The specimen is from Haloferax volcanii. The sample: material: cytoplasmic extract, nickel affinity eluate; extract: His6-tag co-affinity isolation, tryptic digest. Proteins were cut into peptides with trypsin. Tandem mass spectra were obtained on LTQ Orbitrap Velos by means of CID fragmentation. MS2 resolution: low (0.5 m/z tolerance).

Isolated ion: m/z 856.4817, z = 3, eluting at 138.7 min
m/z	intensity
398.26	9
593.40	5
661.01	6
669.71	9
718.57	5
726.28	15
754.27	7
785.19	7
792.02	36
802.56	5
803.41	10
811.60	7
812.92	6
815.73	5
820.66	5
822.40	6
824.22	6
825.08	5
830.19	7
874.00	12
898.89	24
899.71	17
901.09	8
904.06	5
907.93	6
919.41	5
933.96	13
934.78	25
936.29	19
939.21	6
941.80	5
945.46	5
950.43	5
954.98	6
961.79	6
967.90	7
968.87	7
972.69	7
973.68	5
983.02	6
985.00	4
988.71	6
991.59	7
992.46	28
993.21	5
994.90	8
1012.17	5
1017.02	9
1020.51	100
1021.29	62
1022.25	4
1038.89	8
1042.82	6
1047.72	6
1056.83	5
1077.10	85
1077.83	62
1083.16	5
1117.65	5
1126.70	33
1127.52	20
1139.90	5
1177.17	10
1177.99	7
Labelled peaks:
mz,ion
398.26,b4-H2O+
669.71,y12++
726.28,y13++
898.89,y16++
933.96,y17++ or b19++
991.59,y18++
1020.51,y19++
1077.10,y20++
1117.65,b11+
1177.17,y22++
Peptide: NTTVLGDATIMLPLLVAAARERIE
Match confidence: 90%
Next best: none close
Monoisotopic mass: 2566.4153 Da
Precursor error: +3.1 ppm
Matched intensity: 33%
Backbone bonds with an ion: 7 of 23
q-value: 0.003
Observed mass: 2566.423 Da